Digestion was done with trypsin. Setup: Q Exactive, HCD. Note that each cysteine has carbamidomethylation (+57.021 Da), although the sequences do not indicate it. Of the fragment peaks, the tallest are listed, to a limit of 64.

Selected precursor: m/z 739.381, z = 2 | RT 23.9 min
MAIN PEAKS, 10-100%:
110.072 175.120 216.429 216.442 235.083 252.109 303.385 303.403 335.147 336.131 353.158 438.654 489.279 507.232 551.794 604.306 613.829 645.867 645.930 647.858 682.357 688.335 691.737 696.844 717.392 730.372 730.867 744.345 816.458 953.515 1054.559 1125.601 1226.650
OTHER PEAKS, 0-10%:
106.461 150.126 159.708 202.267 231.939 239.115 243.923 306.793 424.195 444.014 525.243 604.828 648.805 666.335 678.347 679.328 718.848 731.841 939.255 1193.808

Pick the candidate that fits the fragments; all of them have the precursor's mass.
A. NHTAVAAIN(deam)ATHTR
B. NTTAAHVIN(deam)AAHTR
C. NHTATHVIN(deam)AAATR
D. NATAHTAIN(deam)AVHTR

Final answer: C, NHTATHVIN(deam)AAATR.

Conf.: 0.99
Fragment matches:
489.279  y5
252.109  b2
604.306  y6
235.083  b2-NH3
717.392  y7
1226.650  y12
1125.601  y11
953.515  y9
816.458  y8
730.867  precursor-NH3++
175.120  y1
1054.559  y10
613.829  y12++
682.357  y13++
730.372  precursor-H2O++
353.158  b3
110.072  imm. H
335.147  b3-H2O
336.131  b3-NH3
507.232  b5-H2O
744.345  b7-NH3
424.195  b4
525.243  b5
604.828  y12-H2O++
239.115  int(HT)